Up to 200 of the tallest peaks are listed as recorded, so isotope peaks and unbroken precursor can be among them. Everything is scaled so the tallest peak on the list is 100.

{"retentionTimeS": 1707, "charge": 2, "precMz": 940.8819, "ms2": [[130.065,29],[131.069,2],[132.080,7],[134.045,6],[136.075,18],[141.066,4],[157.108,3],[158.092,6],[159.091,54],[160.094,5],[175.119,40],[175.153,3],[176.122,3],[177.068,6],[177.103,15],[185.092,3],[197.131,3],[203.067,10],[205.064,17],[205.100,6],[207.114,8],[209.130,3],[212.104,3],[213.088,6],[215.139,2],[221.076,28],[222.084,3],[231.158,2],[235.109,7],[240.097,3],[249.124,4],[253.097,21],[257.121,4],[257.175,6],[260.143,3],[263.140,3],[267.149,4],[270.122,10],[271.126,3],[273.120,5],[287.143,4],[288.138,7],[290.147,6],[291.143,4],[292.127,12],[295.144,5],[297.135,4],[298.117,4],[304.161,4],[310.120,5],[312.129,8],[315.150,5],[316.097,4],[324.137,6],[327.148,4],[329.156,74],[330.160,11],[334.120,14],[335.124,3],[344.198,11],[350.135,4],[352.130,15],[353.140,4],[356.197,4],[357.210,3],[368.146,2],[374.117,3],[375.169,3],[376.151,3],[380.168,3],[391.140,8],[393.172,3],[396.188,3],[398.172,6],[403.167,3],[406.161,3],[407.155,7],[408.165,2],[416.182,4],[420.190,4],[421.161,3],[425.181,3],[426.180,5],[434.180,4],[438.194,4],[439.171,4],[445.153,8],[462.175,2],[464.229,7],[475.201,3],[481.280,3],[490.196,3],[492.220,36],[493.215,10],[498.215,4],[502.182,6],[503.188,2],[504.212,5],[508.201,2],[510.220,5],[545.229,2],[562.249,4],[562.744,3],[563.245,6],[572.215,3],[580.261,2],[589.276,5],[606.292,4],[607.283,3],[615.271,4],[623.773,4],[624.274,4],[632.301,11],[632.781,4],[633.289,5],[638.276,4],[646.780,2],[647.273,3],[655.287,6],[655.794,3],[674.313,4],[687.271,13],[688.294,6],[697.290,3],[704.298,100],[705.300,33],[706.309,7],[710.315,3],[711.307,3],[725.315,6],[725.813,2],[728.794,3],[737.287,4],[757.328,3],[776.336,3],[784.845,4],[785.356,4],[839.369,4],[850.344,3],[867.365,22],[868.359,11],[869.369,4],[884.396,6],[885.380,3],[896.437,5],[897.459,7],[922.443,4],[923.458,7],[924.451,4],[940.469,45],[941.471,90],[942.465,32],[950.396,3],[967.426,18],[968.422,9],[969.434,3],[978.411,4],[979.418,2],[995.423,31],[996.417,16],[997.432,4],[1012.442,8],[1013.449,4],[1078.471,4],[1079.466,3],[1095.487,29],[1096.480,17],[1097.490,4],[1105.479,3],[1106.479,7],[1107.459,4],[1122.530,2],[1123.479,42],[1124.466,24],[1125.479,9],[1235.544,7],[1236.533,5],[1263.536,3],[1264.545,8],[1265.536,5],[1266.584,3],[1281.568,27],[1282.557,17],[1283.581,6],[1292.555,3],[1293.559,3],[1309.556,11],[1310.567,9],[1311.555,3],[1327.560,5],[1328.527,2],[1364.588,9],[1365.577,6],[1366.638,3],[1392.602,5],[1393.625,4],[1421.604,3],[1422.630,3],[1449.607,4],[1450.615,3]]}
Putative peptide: RGDYPDYQQWM(ox)GFSD
Estimated probability: 0.99
Calculated monoisotopic mass: 1879.7472 Da
Explained intensity: 47%
Observed mass: 1879.749 Da
Ions assigned: 134.05 (y1) | 136.08 (imm(Y)) | 159.09 (imm(W)) | 160.09 (imm(W) M+1) | 177.07 (int M(ox)G-CO) | 185.09 (int PD-CO) | 203.07 (y2-H2O) | 205.06 (int M(ox)G) | 207.11 (int FS-CO) | 213.09 (int PD) | 221.08 (y2) | 235.11 (int FS) | 292.13 (int YQ) | 312.13 (b3-NH3) | 329.16 (b3) | 330.16 (b3 M+1) | 334.12 (int WM(ox)) | 335.12 (int WM(ox) M+1) | 350.14 (y3-H2O) | 352.13 (int M(ox)GF) | 368.15 (y3) | 376.15 (int DYP) | 391.14 (int WM(ox)G) | 407.16 (y4-H2O) | 420.19 (int YQQ) | 425.18 (b7-H2O++) | 434.18 (b7++) | 492.22 (b4) | 498.22 (b8++) | 504.21 (int PDYQ) | 508.20 (y5-CH4SO) | 562.25 (b9++) | 589.28 (b5) | 655.29 (b10++) | 655.79 (b10++ M+1) | 687.27 (b6-NH3) | 704.30 (b6) | 705.30 (b6 M+1) | 706.31 (b6 M+2) | 728.79 (b11++) | 839.37 (a7) | 850.34 (b7-NH3) | 867.37 (b7) | 950.40 (y8-CH4SO) | 967.43 (a8) | 968.42 (a8 M+1) | 969.43 (a8 M+2) | 995.42 (b8) | 1095.49 (a9) | 1096.48 (a9 M+1) | 1097.49 (a9 M+2) | 1105.48 (b9-H2O) | 1123.48 (b9) | 1281.57 (a10) | 1309.56 (b10) | 1310.57 (b10 M+1) | 1392.60 (b11-CH4SO) | 1449.61 (b12-CH4SO) | 1450.62 (b12-CH4SO M+1)

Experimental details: Taxonomy: Mus musculus. The study asks how diabetes changes the retinal proteome and O-glycoproteome in mice. Retinas from streptozotocin-induced diabetic and vehicle-treated control mice were taken 12 weeks after injection and analysed by global GeLC-MS/MS proteomics, with a separate O-glycan enriched workflow. Proteolysis: trypsin. Setup: LTQ Orbitrap Velos, HCD.